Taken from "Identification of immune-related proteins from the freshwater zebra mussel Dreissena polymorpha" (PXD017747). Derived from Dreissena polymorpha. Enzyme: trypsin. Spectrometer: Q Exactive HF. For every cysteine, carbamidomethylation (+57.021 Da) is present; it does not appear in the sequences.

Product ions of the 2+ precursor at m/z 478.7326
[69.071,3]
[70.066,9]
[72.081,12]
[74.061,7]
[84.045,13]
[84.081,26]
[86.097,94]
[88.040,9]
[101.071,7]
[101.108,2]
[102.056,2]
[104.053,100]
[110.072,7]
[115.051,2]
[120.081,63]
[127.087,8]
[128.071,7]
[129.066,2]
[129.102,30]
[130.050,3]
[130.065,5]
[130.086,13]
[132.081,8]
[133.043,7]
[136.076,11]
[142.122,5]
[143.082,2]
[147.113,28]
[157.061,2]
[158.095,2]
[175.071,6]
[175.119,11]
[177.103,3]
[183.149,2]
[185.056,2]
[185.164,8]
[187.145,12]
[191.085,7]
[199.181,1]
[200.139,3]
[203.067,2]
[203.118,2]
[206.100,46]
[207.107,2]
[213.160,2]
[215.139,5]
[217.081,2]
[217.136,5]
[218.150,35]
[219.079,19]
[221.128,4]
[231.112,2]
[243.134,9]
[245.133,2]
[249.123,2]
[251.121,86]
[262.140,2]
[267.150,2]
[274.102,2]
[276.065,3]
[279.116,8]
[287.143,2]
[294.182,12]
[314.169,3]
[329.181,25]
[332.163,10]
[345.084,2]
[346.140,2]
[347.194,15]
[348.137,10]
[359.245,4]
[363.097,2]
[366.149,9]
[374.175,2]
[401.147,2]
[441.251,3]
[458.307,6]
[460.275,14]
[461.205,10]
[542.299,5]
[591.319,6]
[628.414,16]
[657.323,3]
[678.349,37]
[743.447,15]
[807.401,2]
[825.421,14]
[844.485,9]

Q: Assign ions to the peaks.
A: y(1) (147.11); y(2) (218.15); y(3) (347.19); y(4) (460.28); y(5) (591.32); y(6) (678.35); y(7) (825.42); b(2) (279.12); b(3) (366.15); y(1)-H2O (129.10); y(1)-NH3 (130.09); y(2)-H2O (200.14); y(3)-H2O (329.18); y(7)-H2O (807.40); b(3)-H2O (348.14); a(2) (251.12); internal-SM-CO (191.09); internal-IE-CO (215.14); internal-MI-CO (217.14); internal-SM (219.08); internal-IE (243.13); internal-MI (245.13); internal-IEA (314.17); internal-SMI (332.16); internal-MIE (374.18); internal-SMIE (461.21); immonium E-H2O (84.05); immonium K-NH3 (84.08); immonium L/I (86.10); immonium K (101.11); immonium E (102.06); immonium M (104.05); immonium F (120.08)

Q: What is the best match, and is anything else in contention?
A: MFSMIEAK 99%

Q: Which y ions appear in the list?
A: y1, y2, y3, y4, y5, y6 and y7.

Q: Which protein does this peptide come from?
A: 14-3-3 domain-containing protein (DPMN_189858, A0A9D4IB75), residues 67 to 74.

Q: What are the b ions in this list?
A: b2 and b3.

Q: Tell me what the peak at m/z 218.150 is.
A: The identity of the m/z 218.150 peak is y(2): the last 2 residues (AK), charge 1+.